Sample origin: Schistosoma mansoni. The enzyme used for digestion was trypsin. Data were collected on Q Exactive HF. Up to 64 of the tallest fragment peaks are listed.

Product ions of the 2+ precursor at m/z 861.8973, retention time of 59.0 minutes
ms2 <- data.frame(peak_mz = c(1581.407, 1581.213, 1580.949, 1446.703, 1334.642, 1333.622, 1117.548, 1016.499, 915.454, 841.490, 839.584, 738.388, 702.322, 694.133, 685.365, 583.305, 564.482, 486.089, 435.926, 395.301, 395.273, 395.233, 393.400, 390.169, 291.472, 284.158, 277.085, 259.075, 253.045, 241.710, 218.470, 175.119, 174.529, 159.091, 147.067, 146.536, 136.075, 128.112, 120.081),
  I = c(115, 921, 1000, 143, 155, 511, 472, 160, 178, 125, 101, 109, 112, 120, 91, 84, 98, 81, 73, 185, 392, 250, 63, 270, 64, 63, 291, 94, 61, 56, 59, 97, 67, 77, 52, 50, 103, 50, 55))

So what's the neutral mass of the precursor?
(m/z − 1.00728) × 2 = 1721.780 Da.

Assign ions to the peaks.
imm F at 120.081, imm Y at 136.075, y1 at 175.119, b2-18 at 259.075, b2 at 277.085, b3 at 390.169, y5 at 685.365, y7 at 915.454, y8 at 1016.499, y9 at 1117.548, y11 at 1333.622, y12 at 1446.703

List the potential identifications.
M[+15.9949]ELSETTTEIFSYR - 0.99

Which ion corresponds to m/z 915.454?
The peak at m/z 915.454 belongs to y7, i.e. the last 7 residues (TEIFSYR), charge 1+.

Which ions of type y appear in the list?
y1, y5, y7, y8, y9, y11 and y12.

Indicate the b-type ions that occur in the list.
b2 and b3.

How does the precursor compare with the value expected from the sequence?
Calculated m/z 861.8982 implies an error of -1.0 ppm.